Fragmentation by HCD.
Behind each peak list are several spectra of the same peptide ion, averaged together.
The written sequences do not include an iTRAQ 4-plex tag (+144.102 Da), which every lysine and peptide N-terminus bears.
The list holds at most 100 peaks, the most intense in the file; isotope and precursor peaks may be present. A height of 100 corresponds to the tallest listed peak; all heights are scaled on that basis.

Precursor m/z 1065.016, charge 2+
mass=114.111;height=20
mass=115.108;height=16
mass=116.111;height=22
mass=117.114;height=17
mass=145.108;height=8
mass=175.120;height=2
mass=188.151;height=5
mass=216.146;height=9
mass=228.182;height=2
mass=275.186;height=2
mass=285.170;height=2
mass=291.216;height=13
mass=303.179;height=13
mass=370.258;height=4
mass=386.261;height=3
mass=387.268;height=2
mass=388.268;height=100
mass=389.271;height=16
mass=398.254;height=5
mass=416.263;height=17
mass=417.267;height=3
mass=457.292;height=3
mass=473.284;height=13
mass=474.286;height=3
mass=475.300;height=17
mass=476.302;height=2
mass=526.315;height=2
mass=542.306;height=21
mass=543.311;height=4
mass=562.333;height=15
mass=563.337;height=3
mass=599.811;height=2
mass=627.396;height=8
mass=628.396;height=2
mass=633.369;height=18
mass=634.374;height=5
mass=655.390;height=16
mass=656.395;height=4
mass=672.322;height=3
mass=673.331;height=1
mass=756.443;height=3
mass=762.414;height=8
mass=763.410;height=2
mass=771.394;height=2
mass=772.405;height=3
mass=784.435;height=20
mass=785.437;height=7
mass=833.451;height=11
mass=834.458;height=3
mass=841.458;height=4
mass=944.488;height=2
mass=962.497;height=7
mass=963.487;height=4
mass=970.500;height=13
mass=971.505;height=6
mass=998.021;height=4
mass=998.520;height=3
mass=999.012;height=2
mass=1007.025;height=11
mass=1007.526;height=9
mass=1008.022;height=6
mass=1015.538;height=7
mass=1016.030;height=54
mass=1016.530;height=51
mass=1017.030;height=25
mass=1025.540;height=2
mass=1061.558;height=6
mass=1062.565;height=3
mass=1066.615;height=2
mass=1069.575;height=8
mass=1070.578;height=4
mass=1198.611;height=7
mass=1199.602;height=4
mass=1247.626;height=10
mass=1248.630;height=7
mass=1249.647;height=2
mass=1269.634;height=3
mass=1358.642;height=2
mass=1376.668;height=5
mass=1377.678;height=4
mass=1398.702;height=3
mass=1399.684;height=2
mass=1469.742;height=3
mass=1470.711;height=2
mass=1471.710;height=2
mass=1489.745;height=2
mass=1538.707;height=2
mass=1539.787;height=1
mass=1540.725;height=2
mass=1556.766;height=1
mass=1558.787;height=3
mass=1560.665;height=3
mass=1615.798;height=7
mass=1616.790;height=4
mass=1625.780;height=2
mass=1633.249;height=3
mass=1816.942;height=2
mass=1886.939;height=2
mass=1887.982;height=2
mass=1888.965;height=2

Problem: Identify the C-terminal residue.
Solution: Lysine (K)

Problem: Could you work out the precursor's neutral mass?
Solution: Applying (m/z − 1.00728) × 2 yields 2128.017 Da.

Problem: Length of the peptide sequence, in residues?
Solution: The peptide has 18 residues.

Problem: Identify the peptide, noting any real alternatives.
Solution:
1) ASLGS(ph)LEGEVEAEASSPK - 99%

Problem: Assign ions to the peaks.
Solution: 114.111 reporter, 115.108 reporter, 116.111 reporter, 117.114 reporter, 145.108 cleaved tag, 188.151 a1, 216.146 b1, 275.186 a2, 285.170 b2-H2O, 291.216 y1, 303.179 b2, 370.258 y2-H2O, 388.268 y2, 389.271 y2 13C, 398.254 b3-H2O, 416.263 b3, 417.267 b3 13C, 457.292 y3-H2O, 473.284 b4, 474.286 b4 13C, 475.300 y3, 476.302 y3 13C, 542.306 b5-H3PO4, 543.311 b5-H3PO4 13C, 562.333 y4, 563.337 y4 13C, 633.369 y5, 634.374 y5 13C, 655.390 b6-H3PO4, 656.395 b6-H3PO4 13C, 762.414 y6, 763.410 y6 13C, 784.435 b7-H3PO4, 785.437 b7-H3PO4 13C, 833.451 y7, 834.458 y7 13C, 841.458 b8-H3PO4, 944.488 y8-H2O, 962.497 y8, 963.487 y8 13C, 970.500 b9-H3PO4, 971.505 b9-H3PO4 13C, 1016.030 p-H3PO4^2+, 1016.530 p-H3PO4^2+ 13C, 1017.030 p-H3PO4^2+ 13C2, 1061.558 y9, 1062.565 y9 13C, 1069.575 b10-H3PO4, 1070.578 b10-H3PO4 13C, 1198.611 b11-H3PO4, 1199.602 b11-H3PO4 13C, 1247.626 y11, 1248.630 y11 13C, 1249.647 y11 13C2, 1269.634 b12-H3PO4, 1376.668 y12, 1377.678 y12 13C, 1398.702 b13-H3PO4, 1399.684 b13-H3PO4 13C, 1469.742 b14-H3PO4, 1489.745 y13, 1556.766 b15-H3PO4, 1558.787 y14-H3PO4, 1615.798 y15-H3PO4, 1616.790 y15-H3PO4 13C

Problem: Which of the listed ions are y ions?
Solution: y1, y2, y3, y4, y5, y6, y7, y8, y9, y11, y12 and y13.